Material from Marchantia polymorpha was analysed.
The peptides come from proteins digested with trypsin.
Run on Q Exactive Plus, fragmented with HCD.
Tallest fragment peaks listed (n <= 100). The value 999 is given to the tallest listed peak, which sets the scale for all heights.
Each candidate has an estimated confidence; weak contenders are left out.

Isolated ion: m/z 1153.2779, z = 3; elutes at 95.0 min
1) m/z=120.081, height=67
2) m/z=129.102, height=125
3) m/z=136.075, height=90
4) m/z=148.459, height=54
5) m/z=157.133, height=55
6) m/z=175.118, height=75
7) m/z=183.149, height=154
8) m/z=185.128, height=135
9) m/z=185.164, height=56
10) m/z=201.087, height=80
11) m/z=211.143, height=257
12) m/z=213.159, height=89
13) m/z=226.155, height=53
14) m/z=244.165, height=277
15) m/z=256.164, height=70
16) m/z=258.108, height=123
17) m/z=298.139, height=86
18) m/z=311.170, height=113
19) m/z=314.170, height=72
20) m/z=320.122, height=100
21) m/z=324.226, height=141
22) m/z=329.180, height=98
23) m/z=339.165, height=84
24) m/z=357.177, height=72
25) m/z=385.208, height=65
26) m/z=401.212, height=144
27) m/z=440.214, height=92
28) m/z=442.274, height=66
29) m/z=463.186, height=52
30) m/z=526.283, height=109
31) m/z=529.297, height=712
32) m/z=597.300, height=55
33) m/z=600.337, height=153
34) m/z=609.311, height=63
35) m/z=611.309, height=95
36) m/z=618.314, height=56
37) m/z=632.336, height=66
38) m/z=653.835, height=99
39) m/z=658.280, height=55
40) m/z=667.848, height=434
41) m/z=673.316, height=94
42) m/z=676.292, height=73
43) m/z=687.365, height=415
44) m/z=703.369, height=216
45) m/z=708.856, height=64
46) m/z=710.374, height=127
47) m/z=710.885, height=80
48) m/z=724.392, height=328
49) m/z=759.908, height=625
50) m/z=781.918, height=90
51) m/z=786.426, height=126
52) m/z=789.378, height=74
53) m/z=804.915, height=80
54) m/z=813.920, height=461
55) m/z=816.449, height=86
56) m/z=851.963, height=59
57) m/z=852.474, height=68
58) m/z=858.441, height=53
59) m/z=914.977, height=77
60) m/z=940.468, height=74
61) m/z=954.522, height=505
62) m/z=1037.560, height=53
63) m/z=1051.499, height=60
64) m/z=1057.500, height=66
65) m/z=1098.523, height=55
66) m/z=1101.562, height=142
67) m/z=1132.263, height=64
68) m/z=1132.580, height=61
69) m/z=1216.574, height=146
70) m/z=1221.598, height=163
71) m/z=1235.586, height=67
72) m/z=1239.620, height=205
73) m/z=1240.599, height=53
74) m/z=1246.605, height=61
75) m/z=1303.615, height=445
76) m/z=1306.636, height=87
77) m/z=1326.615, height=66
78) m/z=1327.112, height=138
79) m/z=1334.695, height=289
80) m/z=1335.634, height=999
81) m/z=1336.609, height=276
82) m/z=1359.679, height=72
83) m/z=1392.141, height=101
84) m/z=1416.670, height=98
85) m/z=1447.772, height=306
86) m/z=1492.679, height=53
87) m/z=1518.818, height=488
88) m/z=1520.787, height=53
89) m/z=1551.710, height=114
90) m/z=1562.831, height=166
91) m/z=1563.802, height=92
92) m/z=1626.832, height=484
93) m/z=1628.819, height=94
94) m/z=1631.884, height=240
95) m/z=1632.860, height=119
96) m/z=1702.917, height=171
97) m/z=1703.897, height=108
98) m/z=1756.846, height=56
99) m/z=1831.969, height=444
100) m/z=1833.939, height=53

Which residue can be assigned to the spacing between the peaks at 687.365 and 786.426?
The two peaks differ by 99.061; this matches valine (V), residue mass 99.068.

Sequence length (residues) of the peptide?
Peptide length = 34 residues.

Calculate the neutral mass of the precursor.
Result 3456.812 Da; calc: (m/z − 1.00728) × 3.

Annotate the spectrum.
129.102 -> y1-18, 157.133 -> LA-28 internal, 183.149 -> PL-28 internal, 185.128 -> LA internal, 185.164 -> a2, 201.087 -> AE internal, 211.143 -> PL internal, 213.159 -> b2, 226.155 -> y2-18, 244.165 -> y2, 256.164 -> LAA internal, 298.139 -> AEP internal, 314.170 -> IAE internal, 324.226 -> PLL internal, 329.180 -> AVSA internal, 357.177 -> APST internal, 385.208 -> y8-17(2+), 463.186 -> LSDM[Oxidation] internal, 526.283 -> PLLSD internal, 529.297 -> y5, 600.337 -> y6, 611.309 -> b12(2+), 667.848 -> b13(2+), 673.316 -> PLLSDM[Oxidation] internal, 687.365 -> y7, 708.856 -> y14(2+), 724.392 -> b14(2+), 759.908 -> b15(2+), 781.918 -> y16-64(2+), 786.426 -> y8, 804.915 -> y16-18(2+), 813.920 -> y16(2+), 816.449 -> b16(2+), 851.963 -> b17(2+), 954.522 -> y10, 1037.560 -> y11-64, 1101.562 -> y11, 1216.574 -> y12, 1221.598 -> b12, 1239.620 -> y24-17(2+), 1303.615 -> y13, 1334.695 -> b13, 1447.772 -> b14, 1518.818 -> b15, 1562.831 -> y16-64, 1626.832 -> y16, 1631.884 -> b16, 1702.917 -> b17, 1831.969 -> b18

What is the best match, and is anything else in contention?
IVLAASGVDHEELLAIAEPLLSDM[Oxidation]PAVSAPSTPK
Probability: 99%
Other contenders: none

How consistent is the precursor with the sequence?
Computed m/z 1153.2760, giving +1.6 ppm error.